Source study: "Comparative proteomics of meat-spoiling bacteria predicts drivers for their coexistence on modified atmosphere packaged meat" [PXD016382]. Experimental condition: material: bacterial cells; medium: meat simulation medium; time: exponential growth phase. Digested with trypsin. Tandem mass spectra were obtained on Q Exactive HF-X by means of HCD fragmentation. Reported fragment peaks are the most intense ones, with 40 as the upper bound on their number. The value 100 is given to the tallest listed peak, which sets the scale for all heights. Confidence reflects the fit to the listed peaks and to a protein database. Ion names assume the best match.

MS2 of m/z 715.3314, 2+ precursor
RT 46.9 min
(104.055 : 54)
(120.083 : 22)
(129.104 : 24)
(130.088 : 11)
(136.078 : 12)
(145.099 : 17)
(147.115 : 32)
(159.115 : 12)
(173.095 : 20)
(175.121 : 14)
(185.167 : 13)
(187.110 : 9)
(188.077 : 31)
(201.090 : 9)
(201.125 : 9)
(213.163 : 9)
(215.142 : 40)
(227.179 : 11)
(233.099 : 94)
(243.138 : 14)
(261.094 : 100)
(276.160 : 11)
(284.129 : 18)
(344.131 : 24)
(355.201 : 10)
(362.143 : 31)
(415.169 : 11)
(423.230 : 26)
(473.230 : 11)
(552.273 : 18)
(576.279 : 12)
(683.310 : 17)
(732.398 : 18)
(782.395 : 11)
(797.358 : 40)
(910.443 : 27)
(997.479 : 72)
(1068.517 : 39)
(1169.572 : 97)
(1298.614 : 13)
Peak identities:
147.115 y1+
276.160 y2+
423.230 y3+
552.273 y4+
683.310 y5+
797.358 y6+
910.443 y7+
997.479 y8+
1068.517 y9+
1169.572 y10+
1298.614 y11+
261.094 b2+
362.143 b3+
129.104 y1-H2O+
130.088 y1-NH3+
576.279 y10-H2O++
344.131 b3-H2O+
415.169 b4-H2O+
233.099 a2+
145.099 internal TA-CO
173.095 internal TA
201.125 internal SL
104.055 imm(M)
120.083 imm(F)
Best match: METASLNMEFEK
Certainty: near certain, 99%
Alternative assignments: none
PTMs: none
Elemental formula: C60H96N14O22S2
Calculated monoisotopic mass: 1428.6265 Da
Intensity explained: 77%
From protein: UvrABC system protein C (uvrC, A0A2R8A1T7)
Organism: Carnobacterium divergens
Neutral mass: 1428.648 Da